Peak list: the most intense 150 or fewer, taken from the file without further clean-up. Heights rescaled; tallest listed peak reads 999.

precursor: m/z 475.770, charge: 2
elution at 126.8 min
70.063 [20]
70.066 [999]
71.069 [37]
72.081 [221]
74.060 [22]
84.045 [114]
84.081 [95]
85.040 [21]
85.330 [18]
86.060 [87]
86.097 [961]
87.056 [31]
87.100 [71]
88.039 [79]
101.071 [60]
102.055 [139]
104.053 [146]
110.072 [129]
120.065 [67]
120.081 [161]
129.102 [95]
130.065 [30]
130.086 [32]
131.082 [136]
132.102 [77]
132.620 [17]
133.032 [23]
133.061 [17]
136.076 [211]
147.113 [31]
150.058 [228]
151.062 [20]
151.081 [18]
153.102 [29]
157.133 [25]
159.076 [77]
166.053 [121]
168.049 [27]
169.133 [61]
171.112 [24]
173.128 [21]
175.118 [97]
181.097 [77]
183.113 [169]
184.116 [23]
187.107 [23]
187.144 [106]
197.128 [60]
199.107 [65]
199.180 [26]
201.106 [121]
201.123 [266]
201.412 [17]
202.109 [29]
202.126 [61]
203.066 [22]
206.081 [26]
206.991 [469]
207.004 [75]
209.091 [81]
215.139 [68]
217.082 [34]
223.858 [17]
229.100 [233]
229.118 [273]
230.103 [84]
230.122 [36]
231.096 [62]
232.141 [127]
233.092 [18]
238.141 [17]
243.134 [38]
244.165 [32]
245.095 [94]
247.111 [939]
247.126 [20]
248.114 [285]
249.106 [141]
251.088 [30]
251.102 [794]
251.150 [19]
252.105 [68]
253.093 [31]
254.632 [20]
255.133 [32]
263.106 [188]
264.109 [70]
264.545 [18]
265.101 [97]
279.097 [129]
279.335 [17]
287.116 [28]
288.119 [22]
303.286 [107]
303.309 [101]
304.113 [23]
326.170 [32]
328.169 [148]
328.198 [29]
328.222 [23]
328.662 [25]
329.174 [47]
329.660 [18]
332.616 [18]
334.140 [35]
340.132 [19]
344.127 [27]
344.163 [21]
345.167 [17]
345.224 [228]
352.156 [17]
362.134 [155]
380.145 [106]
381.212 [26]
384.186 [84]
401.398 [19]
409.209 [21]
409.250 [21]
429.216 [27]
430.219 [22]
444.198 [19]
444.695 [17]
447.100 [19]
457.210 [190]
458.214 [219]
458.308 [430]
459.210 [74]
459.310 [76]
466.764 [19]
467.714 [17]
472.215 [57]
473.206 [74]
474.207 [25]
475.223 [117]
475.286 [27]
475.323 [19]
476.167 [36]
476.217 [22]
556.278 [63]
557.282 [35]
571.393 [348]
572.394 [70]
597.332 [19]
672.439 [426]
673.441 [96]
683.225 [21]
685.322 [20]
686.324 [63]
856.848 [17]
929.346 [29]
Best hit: DYTLLLGR
Assignment confidence: very high, 99%
PTMs: none
Chemical formula: C43H71N11O13
Calculated monoisotopic mass: 949.5233 Da
Intensity explained: 31%
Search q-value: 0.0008
Protein: Midasin (Mdn1, A2ANY6)
Position in protein: 56-63
Species: Mus musculus
Neutral mass: 949.525 Da
Residues whose order the peaks leave open: D1-Y2
Annotated peaks:
- 175.118: y1
- 232.141: y2
- 345.224: y3
- 458.308: y4
- 571.393: y5
- 672.439: y6
- 279.097: b2
- 380.145: b3
- 328.198: y3-17
- 409.250: y7-18(2+)
- 362.134: b3-18
- 88.039: a1
- 251.102: a2
- 466.764: parent-18(2+)
- 328.222: TLL internal
- 74.060: immonium T
- 86.097: immonium L/I
- 136.076: immonium Y
- 87.100: immonium L/I isotope
- 252.105: a2 isotope
- 459.310: y4 isotope
- 572.394: y5 isotope
- 673.441: y6 isotope

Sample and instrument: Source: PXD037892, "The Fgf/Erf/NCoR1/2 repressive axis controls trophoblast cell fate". The sample was prepared from Mus musculus. Protein cleavage by trypsin. Frag. method: HCD.